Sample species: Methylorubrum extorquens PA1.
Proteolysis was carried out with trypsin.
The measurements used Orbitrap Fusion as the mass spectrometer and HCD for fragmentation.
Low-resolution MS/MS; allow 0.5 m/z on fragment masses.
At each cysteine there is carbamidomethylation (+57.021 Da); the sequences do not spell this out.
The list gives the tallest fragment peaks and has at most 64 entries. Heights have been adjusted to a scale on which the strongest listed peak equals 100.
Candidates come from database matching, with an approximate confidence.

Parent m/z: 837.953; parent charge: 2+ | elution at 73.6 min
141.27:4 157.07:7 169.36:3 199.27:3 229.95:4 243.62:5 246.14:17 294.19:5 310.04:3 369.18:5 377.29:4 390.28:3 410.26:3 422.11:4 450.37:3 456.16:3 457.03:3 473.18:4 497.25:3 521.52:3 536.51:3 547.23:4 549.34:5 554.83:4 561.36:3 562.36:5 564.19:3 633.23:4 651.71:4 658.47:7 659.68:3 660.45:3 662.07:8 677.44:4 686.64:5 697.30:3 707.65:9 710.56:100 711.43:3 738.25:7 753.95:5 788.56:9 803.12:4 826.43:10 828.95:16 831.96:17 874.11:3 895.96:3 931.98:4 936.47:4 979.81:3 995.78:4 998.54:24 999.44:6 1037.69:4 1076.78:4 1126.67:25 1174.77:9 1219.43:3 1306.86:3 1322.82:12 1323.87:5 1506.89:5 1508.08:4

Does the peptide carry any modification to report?
No, nothing to report.

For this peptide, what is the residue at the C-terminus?
R (arginine).

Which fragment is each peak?
y(2)+ +AR 246.14, y(4)+ +WD 547.23, y(6)+ +QI 788.56, y(8)+ +PI 998.54, y(9)+ +Q 1126.67, y(11)+ +PV 1322.82, y(11)++ 662.07, y(12)++ +P 710.56, y(13)+ +S 1506.89, y(13)++ 753.95, b(5)+ 450.37, b(6)+ +V 549.34, b(7)+ +Q 677.44, y(1)-H2O+ 157.07, a(2)+ 141.27, parent-H2O++ 828.95, y(8)+ isotope 999.44, y(11)+ isotope 1323.87, y(13)+ isotope 1508.08

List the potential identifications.
APSPPVQPIQIWDAR (prob. 99%)

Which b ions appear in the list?
b5, b6 and b7.